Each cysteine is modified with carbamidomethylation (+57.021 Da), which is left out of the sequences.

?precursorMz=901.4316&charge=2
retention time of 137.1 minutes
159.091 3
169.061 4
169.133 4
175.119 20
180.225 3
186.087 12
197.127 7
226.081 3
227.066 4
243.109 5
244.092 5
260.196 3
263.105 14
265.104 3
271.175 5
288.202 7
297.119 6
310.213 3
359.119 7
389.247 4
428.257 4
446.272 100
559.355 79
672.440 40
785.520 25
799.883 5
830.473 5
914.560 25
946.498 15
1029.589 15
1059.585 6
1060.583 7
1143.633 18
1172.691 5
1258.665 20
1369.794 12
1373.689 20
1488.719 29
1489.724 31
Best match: ANQDDDNDELIIGTIR
Match confidence: 99%
Chemical formula: C73H120N22O31
Theoretical neutral mass: 1800.8490 Da
Intensity explained: 84%
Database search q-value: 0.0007
Neutral mass: 1800.849 Da
Cleavage: one end was not made by the enzyme
Order not shown by the fragments: A1-N2
Labelled peaks:
- b2-NH3, 169.061
- y1, 175.119
- b2, 186.087
- int(NQ), 243.109
- int(QD), 244.092
- y2-NH3, 271.175
- y2, 288.202
- b3-NH3, 297.119
- int(QDD), 359.119
- y3, 389.247
- y4-H2O, 428.257
- y4, 446.272
- y5, 559.355
- y6, 672.440
- y7, 785.520
- y14-H2O^2, 799.883
- y8, 914.560
- y9, 1029.589
- y10, 1143.633
- y11, 1258.665
- y12, 1373.689
- y13, 1488.719
- y13+i, 1489.724

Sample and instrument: Field populations of the nitrogen-fixing cyanobacterium Trichodesmium were sampled over a diel cycle in the subtropical Atlantic to follow day-night oscillations of the proteome. Colonies were collected in biological triplicate at several time points, and the study asks how photosynthesis and nitrogen fixation can occur together during the day. Cleavage enzyme: trypsin. Measured on Q Exactive HF.